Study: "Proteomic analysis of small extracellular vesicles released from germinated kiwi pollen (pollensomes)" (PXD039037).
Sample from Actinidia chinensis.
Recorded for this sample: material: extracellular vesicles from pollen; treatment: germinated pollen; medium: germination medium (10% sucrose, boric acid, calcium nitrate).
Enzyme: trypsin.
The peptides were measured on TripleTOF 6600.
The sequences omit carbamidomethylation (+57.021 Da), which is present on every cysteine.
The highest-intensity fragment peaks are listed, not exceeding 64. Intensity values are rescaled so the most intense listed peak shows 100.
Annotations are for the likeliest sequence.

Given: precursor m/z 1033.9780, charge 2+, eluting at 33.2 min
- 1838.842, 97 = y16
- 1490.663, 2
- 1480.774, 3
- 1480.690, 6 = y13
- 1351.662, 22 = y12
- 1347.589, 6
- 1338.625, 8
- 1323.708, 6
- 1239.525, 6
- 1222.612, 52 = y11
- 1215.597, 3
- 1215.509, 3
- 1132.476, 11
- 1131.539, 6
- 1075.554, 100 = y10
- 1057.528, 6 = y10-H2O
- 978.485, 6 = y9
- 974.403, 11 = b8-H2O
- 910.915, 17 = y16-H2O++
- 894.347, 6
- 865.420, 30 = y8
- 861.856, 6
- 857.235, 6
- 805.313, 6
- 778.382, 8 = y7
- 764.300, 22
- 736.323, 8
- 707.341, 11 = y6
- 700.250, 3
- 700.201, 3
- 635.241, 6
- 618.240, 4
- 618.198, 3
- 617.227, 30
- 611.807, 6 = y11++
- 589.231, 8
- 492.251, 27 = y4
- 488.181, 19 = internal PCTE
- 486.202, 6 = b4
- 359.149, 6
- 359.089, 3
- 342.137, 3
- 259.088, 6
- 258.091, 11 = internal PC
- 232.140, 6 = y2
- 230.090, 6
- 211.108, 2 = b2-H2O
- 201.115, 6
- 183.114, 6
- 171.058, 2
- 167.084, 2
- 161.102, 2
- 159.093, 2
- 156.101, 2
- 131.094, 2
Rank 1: EVPCTEEFPLSATNPYGR - very high
Chemical formula: C90H135N23O31S
Calculated mass: 2065.9415 Da
Protein match: UDP-glucose 4-epimerase (CEY00_Acc15575, A0A2R6QN19)
Residues: 138-155
Observed mass: 2065.941 Da
Order not fixed by the main ion series: E1-V2, P3-C4, T13-N14, P15-Y16, G17-R18